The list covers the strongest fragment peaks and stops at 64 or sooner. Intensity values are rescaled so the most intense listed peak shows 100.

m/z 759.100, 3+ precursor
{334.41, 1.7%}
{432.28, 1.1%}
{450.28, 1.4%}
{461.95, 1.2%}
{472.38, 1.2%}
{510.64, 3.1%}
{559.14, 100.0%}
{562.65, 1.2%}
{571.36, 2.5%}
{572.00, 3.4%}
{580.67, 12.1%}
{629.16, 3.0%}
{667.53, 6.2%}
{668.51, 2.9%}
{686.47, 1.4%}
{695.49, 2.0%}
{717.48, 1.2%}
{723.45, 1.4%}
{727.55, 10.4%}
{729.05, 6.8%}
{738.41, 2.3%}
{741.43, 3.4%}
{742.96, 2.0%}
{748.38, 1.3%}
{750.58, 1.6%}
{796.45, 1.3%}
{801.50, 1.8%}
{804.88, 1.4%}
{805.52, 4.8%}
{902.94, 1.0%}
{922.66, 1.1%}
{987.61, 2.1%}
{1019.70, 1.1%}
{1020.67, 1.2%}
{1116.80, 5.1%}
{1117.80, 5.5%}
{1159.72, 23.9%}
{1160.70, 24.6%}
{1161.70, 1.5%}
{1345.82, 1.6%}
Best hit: NK(tmt)PGPYSSVPPPSAPPPK(tmt)
ID confidence: 90%
Modified residues: a TMT 6/10/11-plex tag on K2 and a TMT 6/10/11-plex tag on K18
Elemental formula: C100[13C]8H169N23[15N]2O28
Theoretical neutral mass: 2274.2778 Da
Share of listed intensity explained: 63%
From protein: Nucleolar and coiled-body phosphoprotein 1 (NOLC1, Q14978)
Protein positions: 284-301
Precursor neutral mass: 2274.278 Da
Order not shown by the fragments: N1-V9, P11-S13, P15-K18
Peak identities:
667.53,y4
738.41,y5
510.64,y8(2+)
1116.80,y9
559.14,y9(2+)
1159.72,b9
580.67,b9(2+)
629.16,b10(2+)
571.36,b9-H2O(2+)

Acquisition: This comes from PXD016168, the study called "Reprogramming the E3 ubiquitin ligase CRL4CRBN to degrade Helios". Sample: Homo sapiens. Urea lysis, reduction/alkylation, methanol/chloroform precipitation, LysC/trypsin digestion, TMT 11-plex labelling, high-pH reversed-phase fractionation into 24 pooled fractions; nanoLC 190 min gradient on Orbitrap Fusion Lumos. Sample conditions: run type: fraction series; strain: Jurkat; material: cells; health: T-cell acute lymphoblastic leukemia cell line; time: 4 hours; tmt channels: vehicle (DMSO) x3, ALV1 1 µM, ALV2 1 µM; fraction: 19. Cleaved with trypsin. Acquired on Orbitrap Fusion Lumos with CID. Fragments were measured at unit resolution, so match them within 0.5 m/z.